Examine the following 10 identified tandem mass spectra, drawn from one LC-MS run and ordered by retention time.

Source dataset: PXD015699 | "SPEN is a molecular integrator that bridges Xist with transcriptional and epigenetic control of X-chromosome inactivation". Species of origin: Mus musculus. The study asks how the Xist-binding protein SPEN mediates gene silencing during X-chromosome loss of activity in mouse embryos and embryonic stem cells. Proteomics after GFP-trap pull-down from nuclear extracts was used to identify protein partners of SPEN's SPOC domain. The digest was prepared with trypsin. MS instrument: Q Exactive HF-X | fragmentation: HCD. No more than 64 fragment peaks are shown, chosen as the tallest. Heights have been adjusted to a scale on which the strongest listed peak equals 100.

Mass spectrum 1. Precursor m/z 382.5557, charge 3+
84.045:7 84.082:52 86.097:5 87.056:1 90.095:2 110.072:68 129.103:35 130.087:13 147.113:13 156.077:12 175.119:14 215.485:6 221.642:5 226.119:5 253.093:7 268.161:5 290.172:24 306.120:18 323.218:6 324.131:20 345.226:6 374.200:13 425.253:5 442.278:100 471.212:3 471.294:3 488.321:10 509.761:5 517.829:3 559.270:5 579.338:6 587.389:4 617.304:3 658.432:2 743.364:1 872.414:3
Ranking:
1. KTEEAVNKVK [90%]
Mass error: +0.1 ppm; From protein: Protein CBFA2T2 (Cbfa2t2, O70374); Position in protein: 431-440
Assigned peaks:
mz,ion
84.045,imm(E-H2O)
84.082,imm(K-NH3)
87.056,imm(N)
129.103,y1-H2O
130.087,y1-NH3
147.113,y1
471.212,b4-NH3
471.294,y4-NH3
488.321,y4
559.270,b5
587.389,y5
658.432,y6

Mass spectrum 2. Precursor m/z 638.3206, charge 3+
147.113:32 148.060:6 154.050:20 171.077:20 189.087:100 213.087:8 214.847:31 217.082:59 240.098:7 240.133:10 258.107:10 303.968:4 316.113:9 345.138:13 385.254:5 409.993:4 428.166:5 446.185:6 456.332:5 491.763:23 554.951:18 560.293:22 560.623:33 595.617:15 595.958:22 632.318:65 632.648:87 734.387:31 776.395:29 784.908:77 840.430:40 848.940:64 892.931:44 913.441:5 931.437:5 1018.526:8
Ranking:
1. SEQTKEIDREREQHK [90%]
Mass error: +0.1 ppm; From protein: Transcription elongation regulator 1 (Tcerg1, Q8CGF7); Position in protein: 883-897
Assigned peaks:
mz,ion
147.113,y1
189.087,a2
217.082,b2
240.098,int. EQ-H2O
258.107,int. EQ
345.138,b3
446.185,b4
491.763,y7^2
632.318,precursor-H2O^3
632.648,precursor-NH3^3
734.387,y11^2
776.395,y12-NH3^2
784.908,y12^2
840.430,y13-NH3^2
848.940,y13^2
931.437,b8

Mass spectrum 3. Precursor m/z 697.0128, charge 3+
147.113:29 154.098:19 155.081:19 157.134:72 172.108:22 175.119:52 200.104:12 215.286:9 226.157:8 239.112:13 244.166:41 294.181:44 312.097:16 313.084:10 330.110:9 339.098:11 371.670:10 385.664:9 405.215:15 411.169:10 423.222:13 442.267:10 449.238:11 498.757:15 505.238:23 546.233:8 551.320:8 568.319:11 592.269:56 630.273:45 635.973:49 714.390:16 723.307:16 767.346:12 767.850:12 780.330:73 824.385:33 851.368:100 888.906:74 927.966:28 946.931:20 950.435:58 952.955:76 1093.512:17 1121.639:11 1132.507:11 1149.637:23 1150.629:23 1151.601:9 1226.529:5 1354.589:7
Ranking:
1. ALKEGREPDYSEYKEFK [99%]
Mass error: +0.1 ppm; From protein: SURP and G-patch domain-containing protein 1 (Sugp1, Q8CH02); Position in protein: 541-557
Assigned peaks:
mz,ion
147.113,y1
157.134,a2
294.181,y2
405.215,y3-H2O
423.222,y3
442.267,b4
498.757,b9^2
551.320,y4
714.390,y5
824.385,y13^2
888.906,y14^2
952.955,y15^2
1093.512,y8

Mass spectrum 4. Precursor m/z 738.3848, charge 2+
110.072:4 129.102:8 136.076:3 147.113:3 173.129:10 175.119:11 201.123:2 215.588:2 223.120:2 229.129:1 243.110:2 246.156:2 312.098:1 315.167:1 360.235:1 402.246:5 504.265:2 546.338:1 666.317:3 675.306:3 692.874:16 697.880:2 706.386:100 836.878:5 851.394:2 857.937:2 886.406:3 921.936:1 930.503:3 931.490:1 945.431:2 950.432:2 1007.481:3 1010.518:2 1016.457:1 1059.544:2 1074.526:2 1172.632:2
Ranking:
1. M[Oxidation]RLEASQLEGVAR [90%]
Mass error: -0.8 ppm; From protein: Msx2-interacting protein (Spen, Q62504); Position in protein: 3533-3545
Assigned peaks:
mz,ion
175.119,y1
229.129,y2-NH3
246.156,y2
402.246,y4
706.386,precursor-CH4SO^2
930.503,y9
1059.544,y10
1074.526,b9
1172.632,y11

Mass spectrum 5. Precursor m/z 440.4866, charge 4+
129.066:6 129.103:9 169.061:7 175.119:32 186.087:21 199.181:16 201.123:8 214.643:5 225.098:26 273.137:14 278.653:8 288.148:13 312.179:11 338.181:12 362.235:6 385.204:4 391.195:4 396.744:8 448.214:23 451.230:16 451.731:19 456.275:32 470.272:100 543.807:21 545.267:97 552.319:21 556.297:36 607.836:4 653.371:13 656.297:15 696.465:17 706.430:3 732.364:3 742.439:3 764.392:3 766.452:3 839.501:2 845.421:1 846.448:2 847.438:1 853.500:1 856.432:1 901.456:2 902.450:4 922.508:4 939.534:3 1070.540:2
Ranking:
1. RRPSLLSEFQPGSER [99%]
Mass error: +0.0 ppm; From protein: Nuclear receptor corepressor 2 (Ncor2, Q9WU42); Position in protein: 64-78
Assigned peaks:
mz,ion
175.119,y1
201.123,int. SL
273.137,y5^2
362.235,b6^2
391.195,y3
396.744,b7-H2O^2
448.214,y4
470.272,b8^2
543.807,b9^2
545.267,y5
607.836,b10^2
656.297,y6-NH3
706.430,b6-NH3
922.508,b8-NH3
939.534,b8

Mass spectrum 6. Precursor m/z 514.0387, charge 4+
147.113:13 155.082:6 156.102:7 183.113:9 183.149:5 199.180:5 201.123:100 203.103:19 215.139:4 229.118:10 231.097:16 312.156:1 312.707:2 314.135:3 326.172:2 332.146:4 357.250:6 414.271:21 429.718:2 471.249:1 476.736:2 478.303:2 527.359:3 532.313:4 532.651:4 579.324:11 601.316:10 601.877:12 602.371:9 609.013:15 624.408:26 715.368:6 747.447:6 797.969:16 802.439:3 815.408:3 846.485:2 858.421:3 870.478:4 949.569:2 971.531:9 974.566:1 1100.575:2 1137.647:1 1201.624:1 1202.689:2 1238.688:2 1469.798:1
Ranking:
1. DLTETYKPRPLDPLGPLK [99%]
Mass error: +0.1 ppm; From protein: Nuclear receptor corepressor 2 (Ncor2, Q9WU42); Position in protein: 1359-1376
Assigned peaks:
mz,ion
147.113,y1
155.082,int. GP
201.123,a2
203.103,int. TE-CO
215.139,int. LT
229.118,b2
231.097,int. TE
312.156,b3-H2O
312.707,y6^2
314.135,int. TET-H2O
326.172,int. PLD
332.146,int. TET
357.250,y3
414.271,y4
478.303,int. PLGPL
527.359,y5
532.313,y14^3
532.651,y14^3+i
579.324,int. PRPLD
601.316,b10^2
609.013,y16^3
624.408,y6
715.368,b12^2
747.447,y13^2
797.969,y14^2
949.569,y9
1201.624,b10

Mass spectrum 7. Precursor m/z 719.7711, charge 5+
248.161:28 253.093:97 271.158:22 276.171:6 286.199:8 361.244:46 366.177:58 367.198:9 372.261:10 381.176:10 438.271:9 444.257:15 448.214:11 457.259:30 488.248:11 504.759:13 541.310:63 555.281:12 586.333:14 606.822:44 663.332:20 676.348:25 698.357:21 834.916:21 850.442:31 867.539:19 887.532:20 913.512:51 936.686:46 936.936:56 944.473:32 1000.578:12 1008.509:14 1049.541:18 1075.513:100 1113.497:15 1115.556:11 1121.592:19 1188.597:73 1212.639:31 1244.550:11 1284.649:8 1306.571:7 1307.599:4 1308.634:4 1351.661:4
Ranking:
1. LEEERHTLITEM[Oxidation]VALNPDFKPPADYKPPATR [90%]
Mass error: +0.1 ppm; From protein: Splicing factor 1 (Sf1, Q64213); Position in protein: 105-135
Assigned peaks:
mz,ion
271.158,y5^2
367.198,int. PPAT
381.176,int. PPAD
444.257,y4
448.214,b7^2
488.248,int. PDFK
504.759,b8^2
541.310,y5
606.822,y11^2
676.348,b11^2
834.916,b14^2
850.442,y15^2
1008.509,b8
1121.592,b9
1212.639,y11

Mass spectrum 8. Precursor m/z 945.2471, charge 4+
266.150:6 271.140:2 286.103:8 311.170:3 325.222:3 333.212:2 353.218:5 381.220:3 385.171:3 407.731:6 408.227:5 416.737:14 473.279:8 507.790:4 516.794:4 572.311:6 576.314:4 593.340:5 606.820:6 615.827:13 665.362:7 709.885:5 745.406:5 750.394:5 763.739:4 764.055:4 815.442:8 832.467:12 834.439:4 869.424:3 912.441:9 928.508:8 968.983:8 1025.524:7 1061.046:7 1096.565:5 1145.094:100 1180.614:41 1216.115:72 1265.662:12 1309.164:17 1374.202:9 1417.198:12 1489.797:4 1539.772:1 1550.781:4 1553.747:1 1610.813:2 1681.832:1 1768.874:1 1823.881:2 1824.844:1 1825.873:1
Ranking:
1. QAKPPAPAAISESVAAPAALLSADRGLNSGSEASATSSVK [90%]
Mass error: +1.3 ppm; From protein: Anillin (Anln, Q8K298); Position in protein: 103-142
Assigned peaks:
mz,ion
266.150,int. PPA
311.170,b3-NH3
333.212,y3
353.218,int. PAAI
381.220,b8^2
407.731,b9-H2O^2
408.227,b4-NH3
416.737,b9^2
473.279,b10^2
507.790,b11-H2O^2
516.794,b11^2
572.311,b12-H2O^2
576.314,b6-NH3
593.340,b6
615.827,b13-H2O^2
665.362,b14-H2O^2
709.885,b15^2
745.406,b16^2
750.394,y8
763.739,y24^3
815.442,b9-NH3
832.467,b9
912.441,y19^2
968.983,y20^2
1025.524,y21^2
1061.046,y22^2
1096.565,y23^2
1145.094,y24^2
1180.614,y25^2
1216.115,y26^2
1265.662,y27^2
1309.164,y28^2
1417.198,y30^2
1489.797,b16
1550.781,y16
1823.881,y19

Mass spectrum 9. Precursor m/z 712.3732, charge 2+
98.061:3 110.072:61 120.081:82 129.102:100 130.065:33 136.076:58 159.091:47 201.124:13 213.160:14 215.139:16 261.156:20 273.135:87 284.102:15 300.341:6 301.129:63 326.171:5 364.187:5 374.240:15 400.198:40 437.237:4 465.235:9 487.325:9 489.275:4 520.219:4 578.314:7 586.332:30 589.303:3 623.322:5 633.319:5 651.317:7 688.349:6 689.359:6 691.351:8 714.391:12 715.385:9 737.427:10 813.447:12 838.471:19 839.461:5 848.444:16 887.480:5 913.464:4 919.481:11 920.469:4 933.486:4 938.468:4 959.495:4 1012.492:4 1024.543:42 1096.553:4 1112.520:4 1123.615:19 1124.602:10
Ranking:
1. NWVWTSYIINK [99%]
Mass error: +1.6 ppm; From protein: General transcription factor 3C polypeptide 1 (Gtf3c1, Q8K284); Position in protein: 1125-1135
Assigned peaks:
mz,ion
129.102,y1-H2O
136.076,imm(Y)
159.091,imm(W)
261.156,y2
273.135,a2
284.102,b2-NH3
301.129,b2
364.187,int. SYI
374.240,y3
400.198,b3
465.235,int. TSYI
487.325,y4
737.427,y6
838.471,y7
1024.543,y8
1123.615,y9

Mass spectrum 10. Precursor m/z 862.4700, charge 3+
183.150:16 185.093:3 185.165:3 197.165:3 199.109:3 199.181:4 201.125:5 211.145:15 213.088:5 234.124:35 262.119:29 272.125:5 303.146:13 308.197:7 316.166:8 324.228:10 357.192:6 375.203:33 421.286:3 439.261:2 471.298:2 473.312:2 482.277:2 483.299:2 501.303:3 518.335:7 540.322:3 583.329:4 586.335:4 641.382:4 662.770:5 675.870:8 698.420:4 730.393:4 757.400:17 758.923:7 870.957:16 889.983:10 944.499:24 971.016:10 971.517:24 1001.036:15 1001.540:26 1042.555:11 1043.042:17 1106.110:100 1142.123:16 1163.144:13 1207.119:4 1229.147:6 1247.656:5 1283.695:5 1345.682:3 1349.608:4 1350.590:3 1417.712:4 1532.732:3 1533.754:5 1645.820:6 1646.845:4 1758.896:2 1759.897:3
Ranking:
1. NFLPILFNLYGQPVAAGEAAAPRR [90%]
Mass error: -1.3 ppm; From protein: RRP12-like protein (Rrp12, Q6P5B0); Position in protein: 689-712
Assigned peaks:
mz,ion
183.150,int. LP-CO
211.145,int. LP
234.124,a2
262.119,b2
272.125,int. EAA
324.228,int. LPI
357.192,b3-H2O
375.203,b3
471.298,int. FLPI
482.277,y4-NH3
583.329,y12^2
641.382,y6
675.870,y14^2
698.420,b6
757.400,y15^2
870.957,y17^2
944.499,y18^2
1001.036,y19^2
1001.540,y19^2+i
1106.110,y21^2